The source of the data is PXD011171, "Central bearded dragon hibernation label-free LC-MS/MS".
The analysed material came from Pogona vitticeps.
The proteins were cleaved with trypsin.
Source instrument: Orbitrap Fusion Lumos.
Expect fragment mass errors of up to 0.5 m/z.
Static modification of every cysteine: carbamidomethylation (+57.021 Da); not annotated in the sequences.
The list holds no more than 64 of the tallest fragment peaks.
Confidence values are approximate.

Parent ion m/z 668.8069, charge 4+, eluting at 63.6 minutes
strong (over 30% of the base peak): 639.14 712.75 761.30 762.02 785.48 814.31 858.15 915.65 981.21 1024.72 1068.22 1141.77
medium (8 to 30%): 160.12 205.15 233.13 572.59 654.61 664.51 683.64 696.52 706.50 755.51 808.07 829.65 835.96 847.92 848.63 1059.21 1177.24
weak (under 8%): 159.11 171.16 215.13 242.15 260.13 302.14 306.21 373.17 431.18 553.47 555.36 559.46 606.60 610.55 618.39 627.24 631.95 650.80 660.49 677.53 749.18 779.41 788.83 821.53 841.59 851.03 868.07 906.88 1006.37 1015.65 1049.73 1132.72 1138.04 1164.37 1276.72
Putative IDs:
  MTSAFSSMDGHEDGRELDFSALLR - very strong, 99%
Elemental formula: C112H174N32O40S2
Bond coverage: 16 of 23
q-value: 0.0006
Protein's organism: Pogona vitticeps
Measured neutral mass: 2671.198 Da
Residues the ladder does not order: G14-L17, S20-R24
Interpreted peaks: y19++ at 1068.22; y22+++ at 814.31; y19+++ at 712.75; y18++ at 1024.72; y15++ at 858.15; y13++ at 761.30; y16++ at 915.65; y21+++ at 785.48; y20++ at 1141.77; y11++ at 639.14; y17++ at 981.21; y23+++ at 847.92; y18+++ at 683.64; y6 at 706.50; a2 at 205.15; y14++ at 829.65; b2 at 233.13; y21++ at 1177.24; y12++ at 696.52; y20-H2O+++ at 755.51; y19-H2O++ at 1059.21; y17+++ at 654.61; y15+++ at 572.59; parent-H2O++++ at 664.51; b3-H2O at 302.14; y7 at 821.53; y20-H2O++ at 1132.72; b2-H2O at 215.13; y11 at 1276.72; b4-H2O at 373.17; y5 at 559.46